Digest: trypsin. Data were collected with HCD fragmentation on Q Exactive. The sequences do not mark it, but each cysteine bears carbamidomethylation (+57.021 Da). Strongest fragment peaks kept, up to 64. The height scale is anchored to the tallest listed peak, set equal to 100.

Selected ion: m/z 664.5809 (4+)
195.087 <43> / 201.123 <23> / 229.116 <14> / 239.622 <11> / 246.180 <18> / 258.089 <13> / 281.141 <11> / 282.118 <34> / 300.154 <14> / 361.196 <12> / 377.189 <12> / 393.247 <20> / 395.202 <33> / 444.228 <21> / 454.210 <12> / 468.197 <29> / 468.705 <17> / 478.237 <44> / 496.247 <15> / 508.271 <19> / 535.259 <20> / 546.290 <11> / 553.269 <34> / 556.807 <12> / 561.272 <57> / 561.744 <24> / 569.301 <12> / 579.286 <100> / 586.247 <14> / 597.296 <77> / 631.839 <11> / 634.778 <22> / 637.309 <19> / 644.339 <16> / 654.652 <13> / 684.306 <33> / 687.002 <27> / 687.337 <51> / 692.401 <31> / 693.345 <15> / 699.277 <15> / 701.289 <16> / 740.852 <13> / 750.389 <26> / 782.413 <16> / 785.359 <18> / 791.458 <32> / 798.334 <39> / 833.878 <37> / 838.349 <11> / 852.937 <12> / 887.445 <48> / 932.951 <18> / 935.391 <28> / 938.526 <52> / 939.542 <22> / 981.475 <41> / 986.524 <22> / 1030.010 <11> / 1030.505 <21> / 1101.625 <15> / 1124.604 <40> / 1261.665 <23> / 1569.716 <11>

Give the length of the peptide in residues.
It contains 23 residues.

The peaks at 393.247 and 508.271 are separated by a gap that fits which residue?
For a gap of 115.024, the match is aspartate (D), with residue mass 115.027.

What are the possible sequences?
HGSLTTPPCTENVHWFVLADFVK
P(correct): 0.99

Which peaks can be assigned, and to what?
579.286 b6-H2O
597.296 b6
938.526 y8
687.337 y17 3+ isotope
478.237 b5-H2O
195.087 b2
981.475 y16 2+
1124.604 y9
282.118 b3
395.202 b4
791.458 y7
692.401 y6
687.002 y17 3+
201.123 internal SL
1261.665 y10
1030.505 y17 2+ isotope
393.247 y3
508.271 y4
246.180 y2
932.951 y15 2+
701.289 internal PCTENV
496.247 b5
300.154 internal TTP
654.652 y16 3+
258.089 internal PC
852.937 y14 2+
377.189 b4-H2O
569.301 a6
1030.010 y17 2+
239.622 b5-H2O 2+

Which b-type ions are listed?
b2, b3, b4, b5 and b6.

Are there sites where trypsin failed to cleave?
None present.

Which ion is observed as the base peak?
Identity of m/z 579.286: b6-H2O - the first 6 residues (HGSLTT), charge 1+ after loss of water.

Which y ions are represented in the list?
y2, y3, y4, y6, y7, y8, y9, y10, y14, y15, y16 and y17.